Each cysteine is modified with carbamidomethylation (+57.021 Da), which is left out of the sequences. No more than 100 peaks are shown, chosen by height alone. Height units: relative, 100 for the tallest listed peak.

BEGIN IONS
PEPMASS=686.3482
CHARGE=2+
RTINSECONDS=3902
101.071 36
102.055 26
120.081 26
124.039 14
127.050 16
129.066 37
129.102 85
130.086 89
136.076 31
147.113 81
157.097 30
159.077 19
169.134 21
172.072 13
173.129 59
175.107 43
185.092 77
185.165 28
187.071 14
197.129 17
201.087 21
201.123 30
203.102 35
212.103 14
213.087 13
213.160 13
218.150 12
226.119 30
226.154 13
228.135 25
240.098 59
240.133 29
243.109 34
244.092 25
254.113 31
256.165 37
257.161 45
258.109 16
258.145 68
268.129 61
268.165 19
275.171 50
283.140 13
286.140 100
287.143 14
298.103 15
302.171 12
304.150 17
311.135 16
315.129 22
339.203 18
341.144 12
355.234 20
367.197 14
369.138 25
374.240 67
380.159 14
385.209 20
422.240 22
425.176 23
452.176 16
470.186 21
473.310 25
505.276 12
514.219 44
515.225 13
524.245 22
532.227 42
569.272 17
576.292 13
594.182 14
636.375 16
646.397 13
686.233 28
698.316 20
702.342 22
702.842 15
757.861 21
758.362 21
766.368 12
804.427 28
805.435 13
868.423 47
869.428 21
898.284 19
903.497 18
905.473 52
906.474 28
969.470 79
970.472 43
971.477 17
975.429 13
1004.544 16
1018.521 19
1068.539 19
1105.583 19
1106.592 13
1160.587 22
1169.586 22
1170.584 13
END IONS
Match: TTTVTGLEM[+15.9949]FQK, 90%
Mods: oxidation on M9
Chemical formula: C59H98N14O21S
Monoisotopic mass: 1370.6752 Da
Explained intensity: 48%
Cleavages seen: 9 of 11
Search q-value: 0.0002
Source protein: Elongation factor Tu, chloroplastic (tufA, P56292)
Measured neutral mass: 1370.682 Da
Order taken from the database: G6-L7
Peak identities: 101.071 = Q immonium, 102.055 = E immonium, 120.081 = F immonium, 129.102 = y1-H2O, 130.086 = y1-NH3, 147.113 = y1, 175.107 = a2, 185.092 = b2-H2O, 203.102 = b2, 257.161 = y2-H2O, 258.145 = y2-NH3, 275.171 = y2, 286.140 = b3-H2O, 287.143 = b3-H2O M+1, 302.171 = int TTV, 304.150 = b3, 385.209 = b4-H2O, 422.240 = y3, 505.276 = y4-CH4SO, 569.272 = y4, 576.292 = y10-H2O²⁺, 698.316 = y5, 804.427 = y7-CH4SO, 805.435 = y7-CH4SO M+1, 868.423 = y7, 869.428 = y7 M+1, 905.473 = y8-CH4SO, 906.474 = y8-CH4SO M+1, 969.470 = y8, 970.472 = y8 M+1, 971.477 = y8 M+2, 1004.544 = y9-CH4SO, 1068.539 = y9, 1105.583 = y10-CH4SO, 1106.592 = y10-CH4SO M+1, 1169.586 = y10, 1170.584 = y10 M+1

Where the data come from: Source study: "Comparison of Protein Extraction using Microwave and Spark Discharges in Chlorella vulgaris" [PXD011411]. Sample: Chlorella vulgaris. Enzyme used for proteolysis: trypsin. Acquired on Q Exactive with HCD.